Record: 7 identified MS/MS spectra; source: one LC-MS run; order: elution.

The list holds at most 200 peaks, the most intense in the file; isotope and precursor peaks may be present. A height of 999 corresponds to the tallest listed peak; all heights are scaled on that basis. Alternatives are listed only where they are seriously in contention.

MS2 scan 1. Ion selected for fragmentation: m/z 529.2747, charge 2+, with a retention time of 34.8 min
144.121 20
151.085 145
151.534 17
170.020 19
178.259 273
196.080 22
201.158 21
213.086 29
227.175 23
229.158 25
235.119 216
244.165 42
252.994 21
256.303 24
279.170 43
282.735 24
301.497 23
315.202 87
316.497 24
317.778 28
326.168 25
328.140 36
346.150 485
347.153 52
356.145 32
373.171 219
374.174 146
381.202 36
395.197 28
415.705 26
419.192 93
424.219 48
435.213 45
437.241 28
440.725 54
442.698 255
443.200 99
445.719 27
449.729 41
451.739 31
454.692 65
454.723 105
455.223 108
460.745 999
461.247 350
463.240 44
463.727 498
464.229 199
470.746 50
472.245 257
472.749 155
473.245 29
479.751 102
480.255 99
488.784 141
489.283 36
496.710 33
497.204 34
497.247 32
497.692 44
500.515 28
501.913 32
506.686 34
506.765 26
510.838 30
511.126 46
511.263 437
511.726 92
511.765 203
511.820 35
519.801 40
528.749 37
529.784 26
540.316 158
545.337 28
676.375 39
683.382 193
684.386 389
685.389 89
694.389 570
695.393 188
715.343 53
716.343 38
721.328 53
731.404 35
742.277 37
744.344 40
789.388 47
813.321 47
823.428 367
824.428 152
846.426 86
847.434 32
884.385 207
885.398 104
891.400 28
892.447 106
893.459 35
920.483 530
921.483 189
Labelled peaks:
y2 +FL	279.170
y4 +SA	437.241
y6 +TR	694.389
y7 +E	823.428
y8 +P	920.483
y8^2	460.745
b2 +HP	235.119
b8^2	463.727
y6-18	676.375
y8-18^2	451.739
b3-18	346.150
b8-18^2	454.723
b3-18+i	347.153
b8-18^2+i	455.223
y8^2+i	461.247
b8^2+i	464.229
y6+i	695.393
y7+i	824.428
y8+i	921.483
Top candidate: HPETRSAFL - confident, 99%
Apparently also in the isolation window: LPDADKERL (2+), giving b3 326.168, y4 545.337, y6 731.404, y7 846.426

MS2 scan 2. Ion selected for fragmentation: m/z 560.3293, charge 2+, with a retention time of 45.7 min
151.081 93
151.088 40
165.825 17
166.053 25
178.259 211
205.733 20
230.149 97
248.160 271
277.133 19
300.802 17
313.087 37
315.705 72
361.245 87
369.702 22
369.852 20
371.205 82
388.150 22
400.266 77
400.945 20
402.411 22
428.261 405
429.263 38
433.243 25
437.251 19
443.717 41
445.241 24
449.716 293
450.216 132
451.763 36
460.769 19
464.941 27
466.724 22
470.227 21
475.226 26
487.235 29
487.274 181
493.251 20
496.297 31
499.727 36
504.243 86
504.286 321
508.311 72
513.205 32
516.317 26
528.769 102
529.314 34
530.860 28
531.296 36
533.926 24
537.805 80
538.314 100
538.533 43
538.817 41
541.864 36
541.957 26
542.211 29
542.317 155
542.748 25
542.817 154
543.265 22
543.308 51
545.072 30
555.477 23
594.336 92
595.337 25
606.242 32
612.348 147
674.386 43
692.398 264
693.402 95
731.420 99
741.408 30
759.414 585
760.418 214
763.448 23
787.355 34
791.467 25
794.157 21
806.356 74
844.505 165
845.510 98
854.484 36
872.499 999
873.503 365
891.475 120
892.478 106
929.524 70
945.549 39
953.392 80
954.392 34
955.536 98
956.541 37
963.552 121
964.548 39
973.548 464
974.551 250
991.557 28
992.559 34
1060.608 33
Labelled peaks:
y2 +TK	248.160
y3 +L	361.245
y4 +F	508.311
y6 +PS	692.398
y7 +V	791.467
y9 +TA	963.552
b4	428.261
b6 +PS	612.348
b7 +F	759.414
b8 +L	872.499
b9 +T	973.548
b9^2	487.274
y2-18	230.149
y6-18	674.386
y9-18	945.549
b6-18	594.336
b7-18	741.408
b7-18^2	371.205
b8-18	854.484
b9-18	955.536
a4	400.266
a7	731.420
a8	844.505
internal-PSFL	445.241
b4+i	429.263
b6-18+i	595.337
y6+i	693.402
b7+i	760.418
a8+i	845.510
b8+i	873.503
b9-18+i	956.541
y9+i	964.548
b9+i	974.551
Top candidate: RTAVPSFLTK - confident, 99%

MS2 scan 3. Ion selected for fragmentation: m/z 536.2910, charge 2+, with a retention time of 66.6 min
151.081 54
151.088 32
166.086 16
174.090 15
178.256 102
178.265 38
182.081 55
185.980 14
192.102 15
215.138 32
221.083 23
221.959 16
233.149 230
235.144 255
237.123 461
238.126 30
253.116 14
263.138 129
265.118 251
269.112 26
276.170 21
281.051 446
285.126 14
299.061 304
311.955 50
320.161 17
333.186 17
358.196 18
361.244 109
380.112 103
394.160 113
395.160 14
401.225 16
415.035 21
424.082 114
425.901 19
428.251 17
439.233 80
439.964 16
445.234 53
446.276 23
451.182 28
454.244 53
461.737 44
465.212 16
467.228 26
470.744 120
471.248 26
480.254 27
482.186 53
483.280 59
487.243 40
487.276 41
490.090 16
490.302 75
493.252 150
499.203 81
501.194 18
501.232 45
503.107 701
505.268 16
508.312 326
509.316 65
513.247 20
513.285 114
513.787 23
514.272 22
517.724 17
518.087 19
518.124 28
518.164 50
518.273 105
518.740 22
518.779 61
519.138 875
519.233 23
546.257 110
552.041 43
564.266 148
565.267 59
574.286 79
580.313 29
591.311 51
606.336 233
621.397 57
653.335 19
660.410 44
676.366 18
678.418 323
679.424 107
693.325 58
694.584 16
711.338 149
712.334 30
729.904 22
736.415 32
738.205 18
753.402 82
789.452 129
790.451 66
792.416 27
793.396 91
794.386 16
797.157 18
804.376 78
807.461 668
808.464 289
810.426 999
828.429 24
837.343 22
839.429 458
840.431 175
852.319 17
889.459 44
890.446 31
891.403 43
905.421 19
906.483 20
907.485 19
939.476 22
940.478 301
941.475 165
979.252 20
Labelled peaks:
y2 +TL	233.149
y3 +K	361.244
y4 +F	508.312
y5 +I	621.397
y6 +G	678.418
y7 +E	807.461
b2 +TY	265.118
b3 +E	394.160
b4 +G	451.182
b5 +I	564.266
b6 +F	711.338
b7 +K	839.429
b8 +T	940.478
b8^2	470.744
y2-18	215.138
y4-18	490.302
y6-18	660.410
y7-18	789.452
b5-18	546.257
b6-18	693.325
b8-18^2	461.737
a2	237.123
internal-GIFK	446.276
a2+i	238.126
b3+i	395.160
b8^2+i	471.248
y4+i	509.316
b5+i	565.267
y6+i	679.424
y7-18+i	790.451
y7+i	808.464
b7+i	840.431
b8+i	941.475
Top candidate: TYEGIFKTL - confident, 99%
Apparently also in the isolation window: EPSFITESY (2+), giving y1 182.081, y2 269.112, y4 499.203, b5 574.286, b7 804.376, b8 891.403

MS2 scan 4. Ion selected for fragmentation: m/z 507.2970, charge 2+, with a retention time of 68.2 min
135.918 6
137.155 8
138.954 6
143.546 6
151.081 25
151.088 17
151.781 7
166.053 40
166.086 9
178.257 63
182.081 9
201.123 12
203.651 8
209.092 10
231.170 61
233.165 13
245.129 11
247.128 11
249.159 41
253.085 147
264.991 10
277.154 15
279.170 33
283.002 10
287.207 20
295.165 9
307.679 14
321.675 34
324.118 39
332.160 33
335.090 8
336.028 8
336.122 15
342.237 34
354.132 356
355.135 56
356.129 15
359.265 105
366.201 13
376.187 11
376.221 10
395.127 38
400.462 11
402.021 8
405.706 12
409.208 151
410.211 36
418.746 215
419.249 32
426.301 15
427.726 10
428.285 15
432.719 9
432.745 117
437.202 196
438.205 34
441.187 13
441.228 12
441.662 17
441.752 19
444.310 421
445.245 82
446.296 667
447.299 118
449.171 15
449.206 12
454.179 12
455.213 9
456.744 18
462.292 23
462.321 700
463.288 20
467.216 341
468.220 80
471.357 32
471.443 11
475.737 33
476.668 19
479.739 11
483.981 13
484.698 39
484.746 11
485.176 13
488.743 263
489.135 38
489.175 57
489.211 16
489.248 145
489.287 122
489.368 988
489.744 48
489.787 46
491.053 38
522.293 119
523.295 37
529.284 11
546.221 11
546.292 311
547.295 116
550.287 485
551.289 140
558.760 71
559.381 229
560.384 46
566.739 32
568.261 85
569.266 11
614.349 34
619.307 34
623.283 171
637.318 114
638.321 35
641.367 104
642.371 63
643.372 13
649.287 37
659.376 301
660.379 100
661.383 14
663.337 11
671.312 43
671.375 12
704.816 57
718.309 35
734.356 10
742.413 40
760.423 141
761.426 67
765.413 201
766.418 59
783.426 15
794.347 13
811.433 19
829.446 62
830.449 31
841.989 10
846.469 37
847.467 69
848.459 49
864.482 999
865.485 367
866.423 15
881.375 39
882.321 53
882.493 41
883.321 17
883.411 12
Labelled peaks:
y2 +VL	231.170
y3 +K	359.265
y4 +S	446.296
y5 +I	559.381
b4	455.213
b7 +ISK	783.426
b8 +V	882.493
b8^2	441.752
y3-17	342.237
y4-18	428.285
b2-18	209.092
b3-18	324.118
b4-18	437.202
b5-18	550.287
b6-18	637.318
b7-18	765.413
b8-18	864.482
b8-18^2	432.745
b4-18+i	438.205
y4+i	447.299
b5-18+i	551.289
y5+i	560.384
b6-18+i	638.321
b7-18+i	766.418
b8-18+i	865.485
Top candidate: EPDLISKVL - confident, 99%

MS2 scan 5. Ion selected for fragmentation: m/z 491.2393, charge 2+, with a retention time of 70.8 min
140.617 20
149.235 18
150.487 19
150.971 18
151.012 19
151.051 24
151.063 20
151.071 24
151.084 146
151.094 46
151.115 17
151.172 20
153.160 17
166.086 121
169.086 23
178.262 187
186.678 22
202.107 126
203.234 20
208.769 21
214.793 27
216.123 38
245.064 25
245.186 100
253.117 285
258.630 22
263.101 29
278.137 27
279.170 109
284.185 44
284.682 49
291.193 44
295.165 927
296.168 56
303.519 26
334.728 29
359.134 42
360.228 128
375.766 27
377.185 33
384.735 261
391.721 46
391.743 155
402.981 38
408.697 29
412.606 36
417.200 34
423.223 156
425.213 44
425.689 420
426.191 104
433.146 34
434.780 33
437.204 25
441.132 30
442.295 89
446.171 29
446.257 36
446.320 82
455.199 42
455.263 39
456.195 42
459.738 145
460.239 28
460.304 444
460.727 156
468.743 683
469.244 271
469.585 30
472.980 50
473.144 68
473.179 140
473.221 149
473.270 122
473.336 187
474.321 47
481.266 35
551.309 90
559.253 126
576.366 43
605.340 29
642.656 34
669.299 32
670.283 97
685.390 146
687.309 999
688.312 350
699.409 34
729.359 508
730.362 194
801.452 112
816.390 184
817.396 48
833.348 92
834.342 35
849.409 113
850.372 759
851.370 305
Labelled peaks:
y1 +F	166.086
y2 +S	253.117
y4 +GI	423.223
b3 +NPM[+15.9949]	359.134
b4 +S	446.171
b5 +I	559.253
b7 +GI	729.359
b8 +S	816.390
y8-18	849.409
b7+i	730.362
b8+i	817.396
Top candidate: NPM[+15.9949]SIGISF - fairly confident, 85%

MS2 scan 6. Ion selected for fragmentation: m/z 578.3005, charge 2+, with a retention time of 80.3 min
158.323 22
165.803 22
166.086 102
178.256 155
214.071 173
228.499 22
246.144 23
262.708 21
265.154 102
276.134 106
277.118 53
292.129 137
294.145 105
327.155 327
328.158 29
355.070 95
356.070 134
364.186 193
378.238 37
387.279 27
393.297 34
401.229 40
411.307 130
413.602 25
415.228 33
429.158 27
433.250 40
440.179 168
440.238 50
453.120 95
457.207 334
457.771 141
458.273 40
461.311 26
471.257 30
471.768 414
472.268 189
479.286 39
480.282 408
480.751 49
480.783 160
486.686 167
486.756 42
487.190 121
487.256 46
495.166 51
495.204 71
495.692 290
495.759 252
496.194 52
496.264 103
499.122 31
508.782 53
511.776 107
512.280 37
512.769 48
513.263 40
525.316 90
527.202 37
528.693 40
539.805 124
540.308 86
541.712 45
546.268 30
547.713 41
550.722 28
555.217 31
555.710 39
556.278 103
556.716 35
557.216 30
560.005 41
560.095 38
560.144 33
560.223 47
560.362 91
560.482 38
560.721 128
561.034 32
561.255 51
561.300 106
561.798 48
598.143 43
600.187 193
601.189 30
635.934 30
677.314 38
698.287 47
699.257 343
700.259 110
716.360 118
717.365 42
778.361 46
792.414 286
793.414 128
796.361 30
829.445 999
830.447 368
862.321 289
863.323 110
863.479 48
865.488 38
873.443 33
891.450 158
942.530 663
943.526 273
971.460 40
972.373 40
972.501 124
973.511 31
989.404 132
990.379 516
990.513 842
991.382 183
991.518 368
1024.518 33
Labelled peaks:
y1 +F	166.086
y2 +V	265.154
y3 +L	378.238
y4 +T	479.286
y7 +PTD	792.414
b3 +VYT	364.186
b6 +PTD	677.314
b7 +T	778.361
b8 +L	891.450
b9 +V	990.513
b8-18	873.443
b9-18	972.501
y7+i	793.414
b9-18+i	973.511
b9+i	991.518
Top candidate: VYTPTDTLVF - confident, 99%

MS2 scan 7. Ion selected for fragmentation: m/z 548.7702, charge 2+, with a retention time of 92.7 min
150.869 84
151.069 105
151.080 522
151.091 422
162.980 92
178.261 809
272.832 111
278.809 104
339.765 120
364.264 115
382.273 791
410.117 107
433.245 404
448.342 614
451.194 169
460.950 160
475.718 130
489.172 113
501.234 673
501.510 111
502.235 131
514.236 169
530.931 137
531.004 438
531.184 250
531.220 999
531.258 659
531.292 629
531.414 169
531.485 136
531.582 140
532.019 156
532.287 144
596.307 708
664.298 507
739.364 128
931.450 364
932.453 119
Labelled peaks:
y4	501.234
y5 +Y	664.298
b4	433.245
b5 +Y	596.307
b8 +TSF	931.450
y4+i	502.235
b8+i	932.453
Top candidate: VYGLYTSFF - fairly confident, 90%

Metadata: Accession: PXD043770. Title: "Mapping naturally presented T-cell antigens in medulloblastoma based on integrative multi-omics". This one is from Homo sapiens. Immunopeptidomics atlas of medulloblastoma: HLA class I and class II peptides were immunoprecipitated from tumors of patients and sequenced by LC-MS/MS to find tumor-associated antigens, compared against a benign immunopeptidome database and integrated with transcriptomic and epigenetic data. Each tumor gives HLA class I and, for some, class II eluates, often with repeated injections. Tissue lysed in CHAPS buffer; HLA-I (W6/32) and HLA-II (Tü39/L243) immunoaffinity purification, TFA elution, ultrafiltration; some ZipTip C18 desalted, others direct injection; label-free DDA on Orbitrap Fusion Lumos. The sample: material: brain tumor tissue; clinical group: medulloblastoma; extract: HLA class I immunoprecipitation (W6/32). The workflow contained no protease digestion step. Recorded with CID fragmentation (instrument: Orbitrap Fusion Lumos).